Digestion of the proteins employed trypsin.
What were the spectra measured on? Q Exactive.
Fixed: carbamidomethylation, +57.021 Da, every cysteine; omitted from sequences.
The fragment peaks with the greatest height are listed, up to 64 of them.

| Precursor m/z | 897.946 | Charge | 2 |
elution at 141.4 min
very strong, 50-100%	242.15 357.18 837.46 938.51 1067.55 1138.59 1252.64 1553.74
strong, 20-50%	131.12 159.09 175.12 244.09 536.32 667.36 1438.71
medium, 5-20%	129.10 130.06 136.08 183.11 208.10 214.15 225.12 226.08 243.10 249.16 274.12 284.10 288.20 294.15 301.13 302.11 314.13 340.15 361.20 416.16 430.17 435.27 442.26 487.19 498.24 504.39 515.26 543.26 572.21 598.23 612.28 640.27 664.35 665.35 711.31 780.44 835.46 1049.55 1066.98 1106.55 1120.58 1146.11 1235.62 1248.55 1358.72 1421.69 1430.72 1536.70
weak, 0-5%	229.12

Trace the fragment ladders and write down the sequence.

Precursor at m/z 897.946 and 2+, hence neutral mass 1793.877 Da.

y ladder as read from the C-terminus, with water plus a proton (19.018) as the base:
y1 175.12: +156.10 = R
y2 288.20: +113.08 = L/I
y3 435.27: +147.07 = F
y4 536.32: +101.05 = T
y5 667.36: +131.04 = M
y6 780.44: +113.08 = L/I
y7 837.46: +57.02 = G
y8 938.51: +101.05 = T
y9 1067.55: +129.04 = E
y10 1138.59: +71.04 = A
y11 1252.64: +114.05 = N
y12 1438.71: +186.07 = W
y13 1553.74: +115.03 = D
Beyond the last y ion, up to the whole peptide (MH+): 241.14 = a gap that could be L/I + Q

The b series is read from the N-terminus and starts from a proton (1.007):
b2 242.15: +241.14 = a gap that could be L/I + Q
b3 357.18: +115.03 = D
b4 543.26: +186.08 = W

These singly charged ions give only part of the sequence: (241.14 Da)DWNAETGLMTFLR. L = Leu or Ile.

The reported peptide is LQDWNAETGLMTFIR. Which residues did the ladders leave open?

LQ weighs 241.143, for the gap of 241.14.
Its calculated mass is 1793.877 Da, and the precursor gives 1793.877.

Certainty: high, 99%
Annotated peaks:
y10	1138.59
y9	1067.55
y8	938.51
y11	1252.64
b3	357.18
y7	837.46
y13	1553.74
b2	242.15
y12	1438.71
y5	667.36
y4	536.32
y1	175.12
int(QD)	244.09
imm(W)	159.09
b2-17	225.12
int(DW)	302.11
int(DWN)	416.16
b3-17	340.15
b5-17	640.27
y2	288.20
y3	435.27
a4	515.26
y6	780.44
y9-18	1049.55
int(QDW)	430.17
int(DW-28)	274.12
int(DWNA)	487.19
int(WN)	301.13
y10-18	1120.58
y12-17	1421.69
y13-17	1536.70
y11-17	1235.62
b6-17	711.31
b4	543.26
a2	214.15